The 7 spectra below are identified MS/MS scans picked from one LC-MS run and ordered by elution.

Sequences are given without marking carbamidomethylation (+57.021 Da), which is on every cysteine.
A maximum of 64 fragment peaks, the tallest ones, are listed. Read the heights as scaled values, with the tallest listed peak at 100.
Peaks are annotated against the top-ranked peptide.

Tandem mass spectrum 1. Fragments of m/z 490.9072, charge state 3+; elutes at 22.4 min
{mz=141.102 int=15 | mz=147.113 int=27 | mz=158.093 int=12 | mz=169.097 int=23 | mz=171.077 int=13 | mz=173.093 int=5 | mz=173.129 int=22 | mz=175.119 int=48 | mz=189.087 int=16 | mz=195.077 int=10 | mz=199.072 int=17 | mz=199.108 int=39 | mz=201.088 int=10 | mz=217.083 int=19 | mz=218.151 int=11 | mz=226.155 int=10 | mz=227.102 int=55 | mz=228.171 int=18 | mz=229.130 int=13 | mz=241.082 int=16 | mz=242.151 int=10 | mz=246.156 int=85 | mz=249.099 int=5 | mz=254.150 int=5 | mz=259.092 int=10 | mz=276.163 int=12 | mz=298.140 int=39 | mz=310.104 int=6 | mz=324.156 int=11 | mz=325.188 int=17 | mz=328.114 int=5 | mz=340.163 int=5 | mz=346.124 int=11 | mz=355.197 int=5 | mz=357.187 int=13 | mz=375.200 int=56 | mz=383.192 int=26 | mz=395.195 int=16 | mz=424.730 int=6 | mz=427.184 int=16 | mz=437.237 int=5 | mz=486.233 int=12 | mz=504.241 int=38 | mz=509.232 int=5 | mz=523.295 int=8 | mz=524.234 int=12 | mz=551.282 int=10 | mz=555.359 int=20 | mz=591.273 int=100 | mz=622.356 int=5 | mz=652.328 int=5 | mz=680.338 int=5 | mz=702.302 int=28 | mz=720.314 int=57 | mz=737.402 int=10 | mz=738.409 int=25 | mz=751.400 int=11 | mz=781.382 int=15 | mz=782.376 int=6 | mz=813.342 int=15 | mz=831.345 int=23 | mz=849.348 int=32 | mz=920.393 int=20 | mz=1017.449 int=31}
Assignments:
y1 +R: 175.119
y2 +A: 246.156
y3 +E: 375.200
y4 +E: 504.241
y5 +S: 591.273
y6 +E: 720.314
y8 +AE: 920.393
y9 +P: 1017.449
y9(2+): 509.232
b2 +VK: 228.171
b5(2+) +PEP: 276.163
b6 +A: 622.356
b7 +E: 751.400
y1-NH3: 158.093
y2-NH3: 229.130
y3-H2O: 357.187
y4-H2O: 486.233
y6-H2O: 702.302
y7-H2O: 831.345
b4-NH3: 437.237
int(PA-CO): 141.102
int(PA): 169.097
int(AE-CO): 173.093
int(ES-CO): 189.087
int(ES-H2O): 199.072
int(PE-CO): 199.108
int(AE): 201.088
int(ES): 217.083
int(KP): 226.155
int(PE): 227.102
int(EE-H2O): 241.082
int(EE): 259.092
int(EPA): 298.140
int(PEP): 324.156
int(EES-H2O): 328.114
int(EES): 346.124
int(KPE): 355.197
int(PEPA): 395.195
int(EPAE): 427.184
int(PEPAE): 524.234
Plausible peptides:
#1 VKPEPAEESEEAR - 99%
Intensity explained: 75% | Source protein: Hsp90 co-chaperone Cdc37 (CDC37, A0A9L0S7L3) | Termini: one end was not made by the enzyme

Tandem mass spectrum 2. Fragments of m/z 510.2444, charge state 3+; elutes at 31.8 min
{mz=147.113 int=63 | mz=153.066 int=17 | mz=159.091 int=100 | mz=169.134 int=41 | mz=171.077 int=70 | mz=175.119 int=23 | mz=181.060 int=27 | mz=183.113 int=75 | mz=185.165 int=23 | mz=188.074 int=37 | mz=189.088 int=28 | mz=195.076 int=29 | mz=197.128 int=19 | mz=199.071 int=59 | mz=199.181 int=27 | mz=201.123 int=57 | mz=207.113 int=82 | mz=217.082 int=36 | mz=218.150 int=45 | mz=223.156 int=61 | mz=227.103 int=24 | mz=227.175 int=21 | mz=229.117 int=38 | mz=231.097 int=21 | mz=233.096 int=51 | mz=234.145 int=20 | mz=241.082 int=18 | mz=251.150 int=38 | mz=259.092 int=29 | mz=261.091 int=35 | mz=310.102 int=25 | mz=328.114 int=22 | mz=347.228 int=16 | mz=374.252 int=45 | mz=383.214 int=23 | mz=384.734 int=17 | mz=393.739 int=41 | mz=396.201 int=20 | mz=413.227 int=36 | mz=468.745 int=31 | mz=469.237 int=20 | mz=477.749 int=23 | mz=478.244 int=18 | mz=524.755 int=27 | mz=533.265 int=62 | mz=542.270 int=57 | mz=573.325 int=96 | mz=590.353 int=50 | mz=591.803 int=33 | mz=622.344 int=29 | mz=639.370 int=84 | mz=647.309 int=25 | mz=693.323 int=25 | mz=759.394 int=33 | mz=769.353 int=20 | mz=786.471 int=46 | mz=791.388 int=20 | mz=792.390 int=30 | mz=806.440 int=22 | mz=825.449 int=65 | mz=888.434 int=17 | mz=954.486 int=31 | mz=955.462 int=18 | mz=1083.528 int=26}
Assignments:
y1 +K: 147.113
y2 +A: 218.150
y3 +R: 374.252
y5 +QH: 639.370
y6 +W: 825.449
y6(2+): 413.227
y7 +E: 954.486
y7(2+): 477.749
y8 +E: 1083.528
y8(2+): 542.270
y9(2+) +V: 591.803
b2 +ES: 217.082
y2-NH3: 201.123
y5-NH3: 622.344
y7-H2O(2+): 468.745
y7-NH3(2+): 469.237
y8-H2O(2+): 533.265
b2-H2O: 199.071
b3-H2O: 328.114
a2: 189.088
int(EV): 229.117
int(EE-CO): 231.097
int(EE-H2O): 241.082
int(EE): 259.092
imm(W): 159.091
Plausible peptides:
#1 ESEVEEWQHRAK as its M+1 isotope - 99%
Intensity explained: 45% | Source protein: Ezrin (EZR, F7BPT4)

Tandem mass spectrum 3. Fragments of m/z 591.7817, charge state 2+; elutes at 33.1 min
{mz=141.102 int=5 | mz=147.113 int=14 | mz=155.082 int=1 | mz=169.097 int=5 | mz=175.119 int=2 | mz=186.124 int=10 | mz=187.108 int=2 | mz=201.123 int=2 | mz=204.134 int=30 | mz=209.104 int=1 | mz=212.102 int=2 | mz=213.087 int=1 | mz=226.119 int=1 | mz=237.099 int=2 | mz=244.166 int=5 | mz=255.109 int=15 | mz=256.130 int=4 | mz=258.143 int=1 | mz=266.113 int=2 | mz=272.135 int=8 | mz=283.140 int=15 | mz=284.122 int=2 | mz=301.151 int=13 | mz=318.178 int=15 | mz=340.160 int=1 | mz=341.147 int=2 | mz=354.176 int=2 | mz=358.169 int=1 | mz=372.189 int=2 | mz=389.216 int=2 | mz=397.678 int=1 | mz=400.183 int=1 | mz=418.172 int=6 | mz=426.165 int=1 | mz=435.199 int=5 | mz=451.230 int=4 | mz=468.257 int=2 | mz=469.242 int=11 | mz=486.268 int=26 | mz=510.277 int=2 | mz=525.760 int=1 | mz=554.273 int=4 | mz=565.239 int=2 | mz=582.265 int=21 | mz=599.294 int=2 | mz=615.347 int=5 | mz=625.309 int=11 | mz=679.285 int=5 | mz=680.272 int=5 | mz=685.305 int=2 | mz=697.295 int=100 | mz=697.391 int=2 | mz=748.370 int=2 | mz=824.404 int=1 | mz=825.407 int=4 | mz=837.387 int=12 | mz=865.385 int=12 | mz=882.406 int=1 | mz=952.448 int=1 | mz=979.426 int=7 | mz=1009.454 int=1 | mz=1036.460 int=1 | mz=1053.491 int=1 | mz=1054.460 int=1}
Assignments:
y1 +K: 147.113
y2 +G: 204.134
y3 +N: 318.178
y4 +A: 389.216
y5 +P: 486.268
y6(2+) +D: 301.151
y7 +F: 748.370
b2 +DR: 272.135
b3 +Y: 435.199
b4 +F: 582.265
b5 +D: 697.295
b6(2+) +P: 397.678
b7 +A: 865.385
b8 +N: 979.426
y2-H2O: 186.124
y2-NH3: 187.108
y4-NH3: 372.189
y5-NH3: 469.242
y9-NH3(2+): 525.760
b2-NH3: 255.109
b3-NH3: 418.172
b4-NH3: 565.239
b5-H2O: 679.285
b5-NH3: 680.272
a4: 554.273
a7: 837.387
int(PA-CO): 141.102
int(PA): 169.097
int(DP): 213.087
int(PAN): 283.140
int(PANG): 340.160
int(YFD): 426.165
Plausible peptides:
#1 DRYFDPANGK - 99%
Intensity explained: 83% | Source protein: Elongation factor 2 (EEF2, A0A3Q2IB08) | Termini: one end was not made by the enzyme

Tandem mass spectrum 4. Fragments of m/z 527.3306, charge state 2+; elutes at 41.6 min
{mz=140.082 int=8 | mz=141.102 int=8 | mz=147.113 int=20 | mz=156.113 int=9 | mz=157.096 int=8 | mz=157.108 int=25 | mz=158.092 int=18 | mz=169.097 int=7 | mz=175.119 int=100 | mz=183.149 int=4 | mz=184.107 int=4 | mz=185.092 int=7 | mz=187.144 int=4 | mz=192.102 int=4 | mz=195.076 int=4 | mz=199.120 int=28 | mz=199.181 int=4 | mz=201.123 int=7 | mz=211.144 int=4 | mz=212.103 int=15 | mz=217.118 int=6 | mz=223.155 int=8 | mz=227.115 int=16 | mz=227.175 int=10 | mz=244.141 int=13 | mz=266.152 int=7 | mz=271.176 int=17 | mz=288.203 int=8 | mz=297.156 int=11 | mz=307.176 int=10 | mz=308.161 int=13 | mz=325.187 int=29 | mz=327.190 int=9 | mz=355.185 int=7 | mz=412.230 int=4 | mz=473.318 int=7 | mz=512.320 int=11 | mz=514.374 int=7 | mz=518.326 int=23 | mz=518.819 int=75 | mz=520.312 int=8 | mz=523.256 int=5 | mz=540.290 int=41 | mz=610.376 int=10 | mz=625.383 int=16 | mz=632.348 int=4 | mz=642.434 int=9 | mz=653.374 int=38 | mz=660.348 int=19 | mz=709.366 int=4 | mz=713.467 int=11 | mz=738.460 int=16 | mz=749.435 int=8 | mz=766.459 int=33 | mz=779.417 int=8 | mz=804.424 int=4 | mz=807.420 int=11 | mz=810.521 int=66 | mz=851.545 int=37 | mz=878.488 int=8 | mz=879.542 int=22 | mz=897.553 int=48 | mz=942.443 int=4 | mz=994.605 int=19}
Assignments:
y1 +R: 175.119
y2 +L: 288.203
y4 +IL: 514.374
y5 +Q: 642.434
y6 +A: 713.467
y7 +P: 810.521
y8 +S: 897.553
b2 +RS: 244.141
b4 +PA: 412.230
b5 +Q: 540.290
b6 +I: 653.374
b6(2+): 327.190
b7 +L: 766.459
b8 +L: 879.542
y1-H2O: 157.108
y1-NH3: 158.092
y2-NH3: 271.176
b2-NH3: 227.115
b7-NH3: 749.435
a7: 738.460
a8: 851.545
parent-H2O(2+): 518.326
parent-NH3(2+): 518.819
int(PA-CO): 141.102
int(SP-CO): 157.096
int(PA): 169.097
int(SP): 185.092
int(IL-CO): 199.181
int(IL): 227.175
int(PAQ): 297.156
Plausible peptides:
#1 RSPAQILLR - 99%
Intensity explained: 68% | Termini: one end was not made by the enzyme

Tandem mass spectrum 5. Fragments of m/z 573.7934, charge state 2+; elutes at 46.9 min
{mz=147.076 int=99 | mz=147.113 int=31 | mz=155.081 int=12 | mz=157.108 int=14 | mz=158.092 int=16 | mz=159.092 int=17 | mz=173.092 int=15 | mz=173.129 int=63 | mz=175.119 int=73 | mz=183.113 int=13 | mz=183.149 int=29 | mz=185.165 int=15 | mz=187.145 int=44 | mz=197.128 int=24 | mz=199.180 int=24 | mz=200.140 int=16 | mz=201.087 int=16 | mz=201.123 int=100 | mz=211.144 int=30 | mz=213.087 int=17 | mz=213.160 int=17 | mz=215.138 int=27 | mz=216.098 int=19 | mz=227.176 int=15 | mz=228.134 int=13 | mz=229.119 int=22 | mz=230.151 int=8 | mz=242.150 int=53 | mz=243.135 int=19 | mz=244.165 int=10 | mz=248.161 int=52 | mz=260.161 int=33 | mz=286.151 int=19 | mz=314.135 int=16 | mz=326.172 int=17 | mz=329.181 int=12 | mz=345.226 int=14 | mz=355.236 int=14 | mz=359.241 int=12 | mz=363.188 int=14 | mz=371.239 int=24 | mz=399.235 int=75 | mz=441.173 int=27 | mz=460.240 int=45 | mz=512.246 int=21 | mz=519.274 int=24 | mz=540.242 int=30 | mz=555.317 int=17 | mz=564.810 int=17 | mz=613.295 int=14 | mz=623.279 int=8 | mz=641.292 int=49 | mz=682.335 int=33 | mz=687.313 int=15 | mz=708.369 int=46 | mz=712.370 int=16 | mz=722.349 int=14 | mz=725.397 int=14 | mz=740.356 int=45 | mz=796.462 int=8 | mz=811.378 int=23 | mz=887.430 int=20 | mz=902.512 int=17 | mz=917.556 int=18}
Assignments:
y1 +Q: 147.076
y2 +L: 260.161
b2 +TV: 201.123
b5 +SSH: 512.246
b6 +E: 641.292
b7 +V: 740.356
b8 +F: 887.430
y2-H2O: 242.150
y2-NH3: 243.135
b2-H2O: 183.113
b6-H2O: 623.279
b7-H2O: 722.349
a2: 173.129
a6: 613.295
int(SSHE): 441.173
Plausible peptides:
#1 TVSSHEVFLQ - 99%
Intensity explained: 34% | Termini: one end was not made by the enzyme

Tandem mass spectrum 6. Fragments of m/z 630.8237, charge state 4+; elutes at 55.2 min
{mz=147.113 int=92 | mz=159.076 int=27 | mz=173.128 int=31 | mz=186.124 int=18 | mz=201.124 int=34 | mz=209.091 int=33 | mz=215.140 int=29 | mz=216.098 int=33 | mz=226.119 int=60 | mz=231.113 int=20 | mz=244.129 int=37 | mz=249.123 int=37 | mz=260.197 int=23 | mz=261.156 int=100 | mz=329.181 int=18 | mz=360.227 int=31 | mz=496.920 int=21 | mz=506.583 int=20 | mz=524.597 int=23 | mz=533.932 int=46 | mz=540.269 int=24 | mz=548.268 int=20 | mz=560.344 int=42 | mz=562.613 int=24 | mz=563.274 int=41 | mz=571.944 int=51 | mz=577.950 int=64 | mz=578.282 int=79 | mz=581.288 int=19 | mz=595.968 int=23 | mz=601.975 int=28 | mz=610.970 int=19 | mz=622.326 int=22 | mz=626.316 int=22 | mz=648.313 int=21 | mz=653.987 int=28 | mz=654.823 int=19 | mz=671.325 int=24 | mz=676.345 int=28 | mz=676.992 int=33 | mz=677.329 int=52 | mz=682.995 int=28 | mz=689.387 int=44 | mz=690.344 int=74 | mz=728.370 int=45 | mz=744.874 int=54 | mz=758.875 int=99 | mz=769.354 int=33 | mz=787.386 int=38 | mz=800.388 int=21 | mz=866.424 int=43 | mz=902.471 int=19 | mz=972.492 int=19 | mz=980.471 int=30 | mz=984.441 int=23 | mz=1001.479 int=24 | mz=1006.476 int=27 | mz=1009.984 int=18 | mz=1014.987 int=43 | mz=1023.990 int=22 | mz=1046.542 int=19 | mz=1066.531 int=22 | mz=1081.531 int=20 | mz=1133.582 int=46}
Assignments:
y1 +K: 147.113
y2 +N: 261.156
y3 +V: 360.227
y5 +SL: 560.344
y6 +E: 689.387
b7: 728.370
b10(2+) +NYR: 581.288
b11(2+) +F: 654.823
b12(2+) +A: 690.344
b13(2+) +H: 758.875
b15(2+) +TN: 866.424
b15(3+): 577.950
b16(3+) +V: 610.970
b17(2+) +E: 980.471
b17(3+): 653.987
b18(2+) +S: 1023.990
b18(3+): 682.995
y2-NH3: 244.129
b14-H2O(2+): 800.388
b18-H2O(2+): 1014.987
parent-NH3(4+): 626.316
int(AS): 159.076
int(SL-CO): 173.128
int(SL): 201.124
int(TN): 216.098
b15(3+) iso1: 578.282
Plausible peptides:
#1 AASNLRDNYRFAHTNVESLVNK as its M+1 isotope - 99%
Intensity explained: 51%

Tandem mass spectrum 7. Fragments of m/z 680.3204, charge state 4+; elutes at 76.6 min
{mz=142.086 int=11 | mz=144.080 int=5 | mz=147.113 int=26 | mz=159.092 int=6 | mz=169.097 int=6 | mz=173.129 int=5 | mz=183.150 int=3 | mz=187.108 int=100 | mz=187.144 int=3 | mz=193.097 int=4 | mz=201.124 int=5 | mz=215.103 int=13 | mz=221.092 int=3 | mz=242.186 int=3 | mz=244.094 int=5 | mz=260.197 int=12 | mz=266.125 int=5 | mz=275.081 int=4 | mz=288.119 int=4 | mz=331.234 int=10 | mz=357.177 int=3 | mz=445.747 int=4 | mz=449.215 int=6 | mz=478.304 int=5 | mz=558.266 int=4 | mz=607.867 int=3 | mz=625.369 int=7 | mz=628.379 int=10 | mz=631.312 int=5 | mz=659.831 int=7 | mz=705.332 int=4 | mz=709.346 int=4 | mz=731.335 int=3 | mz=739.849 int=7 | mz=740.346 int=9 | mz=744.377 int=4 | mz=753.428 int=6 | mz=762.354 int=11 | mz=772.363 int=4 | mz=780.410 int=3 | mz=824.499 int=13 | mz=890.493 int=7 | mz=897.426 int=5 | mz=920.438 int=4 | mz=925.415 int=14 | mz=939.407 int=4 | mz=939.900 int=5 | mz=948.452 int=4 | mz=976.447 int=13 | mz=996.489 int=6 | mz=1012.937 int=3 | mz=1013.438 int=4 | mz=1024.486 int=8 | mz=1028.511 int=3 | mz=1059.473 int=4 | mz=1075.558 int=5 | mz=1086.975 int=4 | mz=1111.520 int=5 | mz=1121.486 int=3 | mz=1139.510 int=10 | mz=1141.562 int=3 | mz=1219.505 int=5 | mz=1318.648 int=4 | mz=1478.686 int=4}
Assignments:
y1 +K: 147.113
y2 +I: 260.197
y3 +A: 331.234
y4 +F: 478.304
y5 +F: 625.369
y6 +Q: 753.428
y7 +H: 890.493
y7(2+): 445.747
y9 +GQ: 1075.558
y11(2+) +GE: 631.312
y12 +G: 1318.648
y12(2+): 659.831
y13 +C: 1478.686
y13(2+): 739.849
b2 +DV: 215.103
b7: 772.363
b9 +FG: 976.447
b10 +Y: 1139.510
y2-H2O: 242.186
y13-NH3(2+): 731.335
a2: 187.108
a9: 948.452
a10: 1111.520
int(VT-CO): 173.129
int(GY-CO): 193.097
int(VT): 201.124
int(GY): 221.092
int(GGE): 244.094
int(QH): 266.125
int(CGG): 275.081
y13(2+) iso1: 740.346
Plausible peptides:
#1 DVTDNRAFGYVCGGEGQHQFFAIK as its M+2 isotope - 99%
Intensity explained: 63% | Source protein: DAB adaptor protein 2 (DAB2, A0A9L0RRQ4)

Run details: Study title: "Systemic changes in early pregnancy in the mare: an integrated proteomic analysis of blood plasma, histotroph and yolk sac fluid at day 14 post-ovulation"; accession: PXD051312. Species: Equus caballus. The peptides come from proteins digested with trypsin. Fragmented using HCD.